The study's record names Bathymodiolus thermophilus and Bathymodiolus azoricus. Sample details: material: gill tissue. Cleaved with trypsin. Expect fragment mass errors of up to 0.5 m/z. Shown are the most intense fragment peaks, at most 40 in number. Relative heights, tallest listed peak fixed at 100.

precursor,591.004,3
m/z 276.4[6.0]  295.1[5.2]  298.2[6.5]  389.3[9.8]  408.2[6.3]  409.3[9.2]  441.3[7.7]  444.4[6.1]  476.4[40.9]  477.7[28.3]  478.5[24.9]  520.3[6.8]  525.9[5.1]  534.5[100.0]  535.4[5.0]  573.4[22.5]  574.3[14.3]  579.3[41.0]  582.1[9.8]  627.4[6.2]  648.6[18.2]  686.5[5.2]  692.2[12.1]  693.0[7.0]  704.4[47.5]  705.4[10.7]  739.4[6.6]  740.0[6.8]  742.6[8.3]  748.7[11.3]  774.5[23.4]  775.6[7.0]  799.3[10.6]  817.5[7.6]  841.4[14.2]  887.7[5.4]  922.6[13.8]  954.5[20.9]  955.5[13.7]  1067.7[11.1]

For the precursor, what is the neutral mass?
Neutral mass: 1769.990 Da; formula: (m/z − 1.00728) × 3.

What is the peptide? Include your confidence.
AEQGKDVIILLDSITR, very strong

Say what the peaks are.
y2 (276.4); y3 (389.3); y7(2+) (409.3); y4 (476.4); b9(2+) (477.7); b10(2+) (534.5); y5-H2O (573.4); b11-H2O(2+) (582.1); b12(2+) (648.6); y6-H2O (686.5); b13(2+) (692.2); y6 (704.4); y6+i (705.4); b14-H2O(2+) (739.4); b14(2+) (748.7); b15(2+) (799.3); y7 (817.5); b8 (841.4); b9 (954.5); b9+i (955.5); b10 (1067.7)